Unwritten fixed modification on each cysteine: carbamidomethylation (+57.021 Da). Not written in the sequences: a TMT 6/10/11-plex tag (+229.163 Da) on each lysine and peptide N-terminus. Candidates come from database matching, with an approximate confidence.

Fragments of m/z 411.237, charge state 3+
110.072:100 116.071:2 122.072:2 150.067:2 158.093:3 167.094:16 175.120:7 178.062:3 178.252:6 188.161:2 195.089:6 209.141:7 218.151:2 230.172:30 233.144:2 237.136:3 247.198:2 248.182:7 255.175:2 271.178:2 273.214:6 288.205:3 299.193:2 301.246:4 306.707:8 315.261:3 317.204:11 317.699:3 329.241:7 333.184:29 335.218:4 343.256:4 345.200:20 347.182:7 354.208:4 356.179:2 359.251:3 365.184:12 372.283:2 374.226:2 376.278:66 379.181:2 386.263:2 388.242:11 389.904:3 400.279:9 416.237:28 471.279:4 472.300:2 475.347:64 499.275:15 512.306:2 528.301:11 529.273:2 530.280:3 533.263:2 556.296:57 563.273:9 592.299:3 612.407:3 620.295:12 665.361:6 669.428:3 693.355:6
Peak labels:
376.28: y1 +K
475.35: y2 +V
612.41: y3 +H
306.71: y3(2+)
669.43: y4 +G
335.22: y4(2+)
345.20: b1 +D
416.24: b2 +A
563.27: b3 +M(+15.99)
620.30: b4 +G
379.18: b5(2+) +H
359.25: y1-NH3
499.28: b3-CH4SO
556.30: b4-CH4SO
693.36: b5-CH4SO
317.20: a1
388.24: a2
592.30: a4
389.90: parent-CH4SO(3+)
167.09: int GH-CO
195.09: int GH
209.14: int HV-CO
237.14: int HV
110.07: Imm-H
230.17: whole tag
Proposed peptide: DAM(+15.99)GHVK
Certainty: near certain, 99%
Modifications: oxidation on M3 | Chemical formula: C47[13C]8H92N12[15N]2O15S | Calculated monoisotopic mass: 1230.6796 Da | Share of listed intensity explained: 74% | Bonds covered: 6 of 6 | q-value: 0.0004 | Organism: Desulfitobacterium hafniense

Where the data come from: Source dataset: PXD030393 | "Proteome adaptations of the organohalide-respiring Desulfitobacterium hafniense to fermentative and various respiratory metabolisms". The sample was sourced from Desulfitobacterium hafniense DCB-2. The sample: strain: DCB-2; material: cells; extract: OFF-Gel peptide fraction; fraction: 09. The peptides result from digestion with trypsin. MS2 spectra: HCD, acquired on Orbitrap Fusion Lumos.